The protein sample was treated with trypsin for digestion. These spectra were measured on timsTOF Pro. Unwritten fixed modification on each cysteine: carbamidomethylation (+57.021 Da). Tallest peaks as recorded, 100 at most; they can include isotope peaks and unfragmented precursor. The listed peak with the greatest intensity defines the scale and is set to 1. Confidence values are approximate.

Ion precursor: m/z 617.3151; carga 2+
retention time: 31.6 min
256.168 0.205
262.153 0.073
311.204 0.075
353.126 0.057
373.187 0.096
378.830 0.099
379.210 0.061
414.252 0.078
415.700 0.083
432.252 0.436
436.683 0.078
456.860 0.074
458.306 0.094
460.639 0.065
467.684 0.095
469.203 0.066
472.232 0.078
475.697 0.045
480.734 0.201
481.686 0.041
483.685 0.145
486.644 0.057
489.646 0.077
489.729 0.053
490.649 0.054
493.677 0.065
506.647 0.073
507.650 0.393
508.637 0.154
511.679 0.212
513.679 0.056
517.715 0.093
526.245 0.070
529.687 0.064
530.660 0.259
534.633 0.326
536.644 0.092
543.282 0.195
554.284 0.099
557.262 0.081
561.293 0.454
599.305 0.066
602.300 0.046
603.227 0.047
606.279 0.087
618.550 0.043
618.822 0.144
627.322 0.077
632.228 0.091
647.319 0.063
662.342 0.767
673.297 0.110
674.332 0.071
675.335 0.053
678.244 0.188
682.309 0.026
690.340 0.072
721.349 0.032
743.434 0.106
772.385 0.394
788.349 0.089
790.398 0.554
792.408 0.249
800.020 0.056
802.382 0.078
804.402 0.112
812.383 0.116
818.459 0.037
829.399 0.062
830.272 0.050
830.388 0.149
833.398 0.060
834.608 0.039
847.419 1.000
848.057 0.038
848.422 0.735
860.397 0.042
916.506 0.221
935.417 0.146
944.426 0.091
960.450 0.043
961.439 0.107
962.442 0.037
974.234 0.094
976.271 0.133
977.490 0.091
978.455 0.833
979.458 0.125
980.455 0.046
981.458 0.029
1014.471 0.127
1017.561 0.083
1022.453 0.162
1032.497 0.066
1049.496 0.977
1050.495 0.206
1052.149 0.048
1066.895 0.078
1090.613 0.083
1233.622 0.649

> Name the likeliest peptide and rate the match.
AIAMGQTEGLSR
Estimated probability: 99%

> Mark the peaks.
262.153 is y(2); 432.252 is y(4); 561.293 is y(5); 662.342 is y(6); 790.398 is y(7); 847.419 is y(8); 978.455 is y(9); 489.729 is y(9)²⁺; 1049.496 is y(10); 256.168 is b(3); 802.382 is b(8); 543.282 is y(5)-H2O; 772.385 is y(7)-H2O; 829.399 is y(8)-H2O; 830.388 is y(8)-NH3; 415.700 is y(8)-NH3²⁺; 960.450 is y(9)-H2O; 961.439 is y(9)-NH3; 480.734 is y(9)-H2O²⁺; 1233.622 is prec; 373.187 is internal IAMG; 848.422 is y(8) M+1; 962.442 is y(9)-NH3 M+1; 979.458 is y(9) M+1; 980.455 is y(9) M+2; 981.458 is y(9) M+3; 1050.495 is y(10) M+1

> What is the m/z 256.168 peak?
m/z 256.168 is b(3): the first 3 residues (AIA), charge 1+.

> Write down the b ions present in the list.
b3 and b8.